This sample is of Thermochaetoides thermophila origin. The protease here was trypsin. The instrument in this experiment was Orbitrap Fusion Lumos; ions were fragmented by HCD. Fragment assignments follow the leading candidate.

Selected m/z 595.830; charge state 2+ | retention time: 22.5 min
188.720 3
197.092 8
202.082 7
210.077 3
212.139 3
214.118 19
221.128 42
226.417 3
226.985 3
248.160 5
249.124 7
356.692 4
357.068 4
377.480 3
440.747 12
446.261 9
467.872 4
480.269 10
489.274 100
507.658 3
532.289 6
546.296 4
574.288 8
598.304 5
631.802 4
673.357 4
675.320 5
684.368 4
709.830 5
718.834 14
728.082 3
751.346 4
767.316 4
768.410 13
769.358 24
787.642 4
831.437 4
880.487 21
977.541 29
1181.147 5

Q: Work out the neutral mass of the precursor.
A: It is 1189.645 Da, since (m/z − 1.00728) × 2 gives that value.

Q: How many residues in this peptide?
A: It contains 11 residues.

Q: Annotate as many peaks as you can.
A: 197.09 b2-NH3; 214.12 b2; 248.16 y2; 440.75 y8^2; 446.26 y4; 480.27 y9-H2O^2; 489.27 y9^2; 532.29 internal PPVTH; 546.30 y10^2; 684.37 y6; 880.49 y8; 977.54 y9

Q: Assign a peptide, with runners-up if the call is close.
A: VNPPVTHPTTK - confident, 99%

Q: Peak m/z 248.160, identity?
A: It is y2 at m/z 248.160: the last 2 residues (TK), charge 1+.